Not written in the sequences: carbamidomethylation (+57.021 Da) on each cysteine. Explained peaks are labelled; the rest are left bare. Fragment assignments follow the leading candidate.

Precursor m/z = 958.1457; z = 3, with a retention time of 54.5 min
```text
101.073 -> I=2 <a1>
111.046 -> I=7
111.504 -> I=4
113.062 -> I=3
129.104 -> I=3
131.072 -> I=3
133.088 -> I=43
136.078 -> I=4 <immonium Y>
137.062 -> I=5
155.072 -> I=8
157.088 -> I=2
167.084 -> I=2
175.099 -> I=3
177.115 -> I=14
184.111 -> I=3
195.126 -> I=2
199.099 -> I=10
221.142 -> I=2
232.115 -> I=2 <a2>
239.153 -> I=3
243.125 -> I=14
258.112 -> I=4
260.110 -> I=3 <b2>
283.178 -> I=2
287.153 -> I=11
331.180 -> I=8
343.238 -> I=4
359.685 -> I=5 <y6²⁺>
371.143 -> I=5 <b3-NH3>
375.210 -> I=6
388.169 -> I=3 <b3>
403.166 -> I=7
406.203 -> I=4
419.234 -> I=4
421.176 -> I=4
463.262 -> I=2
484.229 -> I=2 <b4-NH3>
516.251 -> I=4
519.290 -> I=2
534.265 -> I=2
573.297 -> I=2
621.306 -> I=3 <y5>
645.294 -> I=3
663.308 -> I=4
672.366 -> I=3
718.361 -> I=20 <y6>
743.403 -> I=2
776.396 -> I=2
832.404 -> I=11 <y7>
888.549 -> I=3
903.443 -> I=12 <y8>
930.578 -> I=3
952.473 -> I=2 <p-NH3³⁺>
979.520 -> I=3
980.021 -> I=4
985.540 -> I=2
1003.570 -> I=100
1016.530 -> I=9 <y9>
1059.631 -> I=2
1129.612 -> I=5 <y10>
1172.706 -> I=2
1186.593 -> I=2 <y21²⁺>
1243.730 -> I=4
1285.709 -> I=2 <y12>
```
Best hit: QMQLSDFTTDKEYGVIIANPPYGER
Confidence: 90%
Other candidates: none close
Mass error: +14.0 ppm
Share of listed intensity explained: 22%
Cleavages seen: 10 of 24
Order taken from the database: Q1-M2, S5-Y13, G14-V15, P21-R25

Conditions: The sample: material: bacterial cells; medium: meat simulation medium; time: exponential growth phase. Protease: trypsin. The fragmentation method was HCD, and the measurements were made on Q Exactive HF-X.